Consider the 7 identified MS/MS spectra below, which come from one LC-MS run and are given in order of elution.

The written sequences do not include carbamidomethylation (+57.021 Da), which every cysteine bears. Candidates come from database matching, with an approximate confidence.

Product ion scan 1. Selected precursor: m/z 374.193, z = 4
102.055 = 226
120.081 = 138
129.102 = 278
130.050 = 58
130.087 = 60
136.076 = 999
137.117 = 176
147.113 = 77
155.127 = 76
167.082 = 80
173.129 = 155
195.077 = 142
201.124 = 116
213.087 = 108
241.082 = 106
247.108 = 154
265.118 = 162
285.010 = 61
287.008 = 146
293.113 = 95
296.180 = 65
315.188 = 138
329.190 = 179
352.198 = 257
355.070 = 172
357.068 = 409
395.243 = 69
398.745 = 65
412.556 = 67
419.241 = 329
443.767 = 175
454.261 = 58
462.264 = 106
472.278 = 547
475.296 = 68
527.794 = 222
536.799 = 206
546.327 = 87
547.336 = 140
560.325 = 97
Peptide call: EEYEGPNKKPRF (very strong, 99%)
Mods: none; Species: Homo sapiens; Observed mass: 1492.743 Da; Order not fixed by the main ion series: N7-K8, P10-F12
Peak labels:
102.055  a(1)
120.081  imm. F
136.076  imm. Y
241.082  b(2)-H2O
265.118  int. EY-CO
293.113  int. EY
296.180  y(7) 3+
315.188  y(8) 3+
395.243  y(6) 2+
412.556  y(10) 3+
419.241  y(3)
443.767  y(7) 2+
472.278  y(8) 2+
527.794  y(9)-H2O 2+
536.799  y(9) 2+
547.336  y(4)

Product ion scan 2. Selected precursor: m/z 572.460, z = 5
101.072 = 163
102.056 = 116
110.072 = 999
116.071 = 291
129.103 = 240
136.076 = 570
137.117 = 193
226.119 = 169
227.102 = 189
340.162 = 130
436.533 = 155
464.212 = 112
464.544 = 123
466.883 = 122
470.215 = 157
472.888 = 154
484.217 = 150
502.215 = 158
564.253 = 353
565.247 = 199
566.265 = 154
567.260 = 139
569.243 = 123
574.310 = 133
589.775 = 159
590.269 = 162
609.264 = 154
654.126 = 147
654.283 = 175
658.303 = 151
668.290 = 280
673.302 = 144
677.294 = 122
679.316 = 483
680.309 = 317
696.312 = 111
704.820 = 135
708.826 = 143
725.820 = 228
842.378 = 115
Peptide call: KEEDSHTTLHETPTTGN[Deamidated]HYPSNHQP (strong, 90%)
Mods: deamidation on N17; Species: Homo sapiens; Observed mass: 2857.264 Da; Order not fixed by the main ion series: K1-D4, S5-H10, T14-H18, P20-Q24
Peak labels:
101.072  imm. Q
102.056  imm. E
110.072  imm. H
116.071  y(1)
136.076  imm. Y
226.119  y(2)-H2O
227.102  y(2)-NH3
340.162  y(6) 2+
436.533  b(11) 3+
470.215  b(12) 3+
484.217  y(13) 3+
502.215  b(4)
564.253  y(5)-H2O
589.775  b(10) 2+
609.264  int. PTTGN[Deamidated]H
668.290  y(12)-H2O 2+
677.294  y(12) 2+
679.316  y(6)
696.312  b(12)-NH3 2+
704.820  b(12) 2+
725.820  y(13) 2+
842.378  y(7)

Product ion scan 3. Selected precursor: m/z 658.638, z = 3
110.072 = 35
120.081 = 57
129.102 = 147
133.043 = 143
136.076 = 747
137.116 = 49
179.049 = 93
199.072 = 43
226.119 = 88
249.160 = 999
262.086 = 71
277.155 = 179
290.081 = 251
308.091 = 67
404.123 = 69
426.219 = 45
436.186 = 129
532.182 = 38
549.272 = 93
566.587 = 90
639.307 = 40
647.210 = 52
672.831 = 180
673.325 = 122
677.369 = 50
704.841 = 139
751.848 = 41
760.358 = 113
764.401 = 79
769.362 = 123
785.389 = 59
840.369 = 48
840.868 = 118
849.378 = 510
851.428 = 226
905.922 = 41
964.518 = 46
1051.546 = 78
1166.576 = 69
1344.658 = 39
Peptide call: YICENQDSISSKLKEC (very strong, 99%)
Mods: only the fixed ones; Species: Homo sapiens; Observed mass: 1972.892 Da; Order not fixed by the main ion series: N5-Q6
Peak labels:
133.043  imm. C(cam)
136.076  imm. Y
179.049  y(1)
249.160  a(2)
277.155  b(2)
290.081  y(2)-H2O
308.091  y(2)
404.123  int. CEN
426.219  y(7) 2+
436.186  y(3)
532.182  int. CENQ
549.272  y(4)
566.587  y(14) 3+
639.307  y(11)-NH3 2+
677.369  y(5)
704.841  y(12) 2+
760.358  y(13)-H2O 2+
764.401  y(6)
769.362  y(13) 2+
840.369  y(14)-H2O 2+
840.868  y(14)-NH3 2+
849.378  y(14) 2+
851.428  y(7)
905.922  y(15) 2+
964.518  y(8)
1051.546  y(9)
1166.576  y(10)

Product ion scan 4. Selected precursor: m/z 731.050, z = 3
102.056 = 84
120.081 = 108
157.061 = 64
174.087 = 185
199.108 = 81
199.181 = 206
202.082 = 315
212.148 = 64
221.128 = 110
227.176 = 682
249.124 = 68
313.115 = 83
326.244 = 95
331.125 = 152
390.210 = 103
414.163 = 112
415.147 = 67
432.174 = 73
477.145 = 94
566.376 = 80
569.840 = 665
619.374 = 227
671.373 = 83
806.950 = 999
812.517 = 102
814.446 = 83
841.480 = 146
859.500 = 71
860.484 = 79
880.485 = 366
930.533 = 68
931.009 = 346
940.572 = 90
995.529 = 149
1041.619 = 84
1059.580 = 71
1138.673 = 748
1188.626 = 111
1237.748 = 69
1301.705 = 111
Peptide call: NSETFPTILEEAKELVGRAS (very strong, 99%)
Mods: none; Species: Homo sapiens; Observed mass: 2190.128 Da; Order not fixed by the main ion series: N1-S2, P6-I8, K13-V16, G17-S20
Peak labels:
102.056  imm. E
120.081  imm. F
174.087  a(2)
199.108  int. PT
199.181  int. IL-CO
202.082  b(2)
221.128  int. TF-CO
227.176  int. IL
249.124  int. TF
313.115  b(3)-H2O
331.125  b(3)
390.210  y(4)
414.163  b(4)-H2O
415.147  b(4)-NH3
432.174  b(4)
806.950  y(15) 2+
859.500  y(8)
880.485  y(16) 2+
930.533  y(9)
931.009  y(17) 2+
995.529  y(18) 2+
1059.580  y(10)
1188.626  y(11)
1301.705  y(12)

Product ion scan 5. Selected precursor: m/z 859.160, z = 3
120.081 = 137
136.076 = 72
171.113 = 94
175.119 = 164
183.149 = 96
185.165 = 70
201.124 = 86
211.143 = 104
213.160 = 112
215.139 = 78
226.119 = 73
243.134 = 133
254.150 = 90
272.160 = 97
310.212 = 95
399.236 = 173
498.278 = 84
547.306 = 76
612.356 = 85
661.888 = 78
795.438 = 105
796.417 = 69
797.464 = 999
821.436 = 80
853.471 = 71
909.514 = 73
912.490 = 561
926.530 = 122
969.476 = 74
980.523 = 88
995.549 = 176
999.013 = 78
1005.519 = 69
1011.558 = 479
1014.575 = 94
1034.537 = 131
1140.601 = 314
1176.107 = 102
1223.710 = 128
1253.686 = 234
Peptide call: AVTVNQSLLSPLVLEVDPNIQAVR (strong, 90%)
Mods: none; Species: Homo sapiens; Observed mass: 2574.458 Da; Order not fixed by the main ion series: A1-V2, V4-L9, S10-L12, P18-V23
Peak labels:
171.113  b(2)
175.119  y(1)
183.149  int. PL-CO
185.165  int. LV-CO
201.124  int. VT
211.143  int. PL
213.160  int. LV
215.139  int. LE-CO
243.134  int. LE
254.150  b(3)-H2O
272.160  b(3)
310.212  int. PLV
399.236  y(7) 2+
795.438  b(8)-H2O
796.417  b(8)-NH3
797.464  y(7)
853.471  precursor-NH3 3+
912.490  y(8)
926.530  b(9)
995.549  b(10)-H2O
1011.558  y(9)
1140.601  y(10)
1223.710  b(12)
1253.686  y(11)

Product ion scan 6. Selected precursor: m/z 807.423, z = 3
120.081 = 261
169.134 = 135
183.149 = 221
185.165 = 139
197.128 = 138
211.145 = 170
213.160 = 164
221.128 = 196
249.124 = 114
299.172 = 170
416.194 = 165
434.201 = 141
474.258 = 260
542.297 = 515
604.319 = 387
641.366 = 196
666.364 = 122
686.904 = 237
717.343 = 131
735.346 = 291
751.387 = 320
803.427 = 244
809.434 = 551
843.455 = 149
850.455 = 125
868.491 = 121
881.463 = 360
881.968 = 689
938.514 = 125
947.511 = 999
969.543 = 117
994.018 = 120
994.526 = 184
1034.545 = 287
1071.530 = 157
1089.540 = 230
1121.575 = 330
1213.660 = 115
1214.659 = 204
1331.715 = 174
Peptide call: TFGGAPGFPLGSPLSSPVFPRAGFG (strong, 90%)
Mods: none; Species: Homo sapiens; Observed mass: 2419.247 Da; Order not fixed by the main ion series: T1-F2, G3-A5, P6-F8, P9-S12, P13-L14, P20-G25
Peak labels:
120.081  imm. F
169.134  int. PV-CO
183.149  int. PL-CO
197.128  int. PV
211.145  int. PL
221.128  a(2)
249.124  b(2)
416.194  b(5)-H2O
434.201  b(5)
474.258  y(9) 2+
604.319  y(6)
666.364  y(13) 2+
717.343  b(8)-H2O
735.346  b(8)
751.387  y(7)
843.455  y(17) 2+
850.455  y(8)
947.511  y(9)
994.018  y(20) 2+
994.526  y(20) 2+ isotope
1034.545  y(10)
1071.530  b(12)-H2O
1089.540  b(12)
1121.575  y(11)
1331.715  y(13)

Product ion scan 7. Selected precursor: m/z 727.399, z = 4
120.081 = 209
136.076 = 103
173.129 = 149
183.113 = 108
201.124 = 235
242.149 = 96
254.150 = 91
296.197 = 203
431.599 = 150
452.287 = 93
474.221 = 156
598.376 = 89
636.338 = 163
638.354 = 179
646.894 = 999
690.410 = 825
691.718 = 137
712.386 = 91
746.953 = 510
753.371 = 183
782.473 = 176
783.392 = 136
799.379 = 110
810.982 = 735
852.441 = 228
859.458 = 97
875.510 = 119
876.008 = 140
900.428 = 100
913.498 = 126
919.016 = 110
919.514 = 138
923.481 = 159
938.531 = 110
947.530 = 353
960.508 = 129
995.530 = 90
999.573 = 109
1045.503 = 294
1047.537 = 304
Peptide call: VTASDPLDTLGSEGALSPGGVASLLRLPRG (strong, 90%)
Mods: none; Observed mass: 2905.567 Da; Order not fixed by the main ion series: V1-T2, A3-D5, P6-D8, P18-L25, R26-G30
Peak labels:
173.129  a(2)
183.113  b(2)-H2O
201.124  b(2)
242.149  int. GAL
254.150  b(3)-H2O
431.599  y(13) 3+
474.221  b(5)
598.376  y(5)
646.894  y(13) 2+
690.410  y(14) 2+
746.953  y(15) 2+
782.473  y(16) 2+
799.379  b(8)
810.982  y(17) 2+
875.510  y(18) 2+
876.008  y(18) 2+ isotope
900.428  b(9)
919.016  y(19) 2+
919.514  y(19) 2+ isotope
938.531  y(20)-H2O 2+
947.530  y(20) 2+

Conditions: This sample is of Homo sapiens origin. The peptide ions were fragmented by HCD.